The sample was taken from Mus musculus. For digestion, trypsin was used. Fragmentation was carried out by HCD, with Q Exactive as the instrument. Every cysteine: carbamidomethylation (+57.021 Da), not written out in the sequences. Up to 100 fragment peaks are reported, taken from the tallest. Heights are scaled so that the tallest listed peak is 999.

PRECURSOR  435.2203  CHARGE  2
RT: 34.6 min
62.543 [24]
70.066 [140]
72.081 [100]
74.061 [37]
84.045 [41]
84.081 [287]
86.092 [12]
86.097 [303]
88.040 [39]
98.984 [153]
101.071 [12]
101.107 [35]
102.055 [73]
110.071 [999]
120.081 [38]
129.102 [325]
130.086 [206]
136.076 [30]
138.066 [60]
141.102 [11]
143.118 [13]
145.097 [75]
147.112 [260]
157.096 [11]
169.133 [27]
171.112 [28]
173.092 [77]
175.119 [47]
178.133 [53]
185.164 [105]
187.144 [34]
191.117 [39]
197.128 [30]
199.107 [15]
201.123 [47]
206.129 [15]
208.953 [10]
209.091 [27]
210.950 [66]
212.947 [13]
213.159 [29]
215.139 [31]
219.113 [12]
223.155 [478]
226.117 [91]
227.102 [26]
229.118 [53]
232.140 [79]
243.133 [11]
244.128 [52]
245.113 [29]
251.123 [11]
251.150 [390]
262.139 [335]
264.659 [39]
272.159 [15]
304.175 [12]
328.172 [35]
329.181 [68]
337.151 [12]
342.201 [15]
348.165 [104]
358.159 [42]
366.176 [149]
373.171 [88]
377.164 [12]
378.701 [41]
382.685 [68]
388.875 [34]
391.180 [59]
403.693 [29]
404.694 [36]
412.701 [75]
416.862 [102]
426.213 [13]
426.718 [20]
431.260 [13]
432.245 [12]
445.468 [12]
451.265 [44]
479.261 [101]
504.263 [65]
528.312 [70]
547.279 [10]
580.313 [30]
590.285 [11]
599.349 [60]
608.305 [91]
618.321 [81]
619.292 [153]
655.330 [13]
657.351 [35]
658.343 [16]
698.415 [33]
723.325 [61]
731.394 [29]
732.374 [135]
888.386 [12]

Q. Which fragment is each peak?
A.
84.045  immonium E-H2O
84.081  immonium K-NH3
86.097  immonium L/I
88.040  immonium D
101.107  immonium K
102.055  immonium E
110.071  immonium H
129.102  y1-H2O
130.086  y1-NH3
147.112  y1
201.123  internal LD-CO
215.139  internal IE-CO
223.155  a2
229.118  internal LD
243.133  internal IE
244.128  y2-H2O
245.113  y2-NH3
251.150  b2
262.139  y2
342.201  internal LDI
348.165  b3-H2O
358.159  internal DIE
366.176  b3
373.171  y3-H2O
391.180  y3
426.213  precursor-H2O 2+
451.265  a4
479.261  b4
504.263  y4
590.285  b5-H2O
608.305  b5
619.292  y5
723.325  b6
732.374  y6

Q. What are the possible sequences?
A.
#1 HLDIEDK (confident)

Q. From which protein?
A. Coiled-coil-helix-coiled-coil-helix domain containing 3 (Chchd3, D3Z0L4), residues 122 to 128.

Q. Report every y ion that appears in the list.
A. y1, y2, y3, y4, y5 and y6.

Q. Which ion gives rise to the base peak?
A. The ion immonium H accounts for m/z 110.071: the immonium ion of histidine.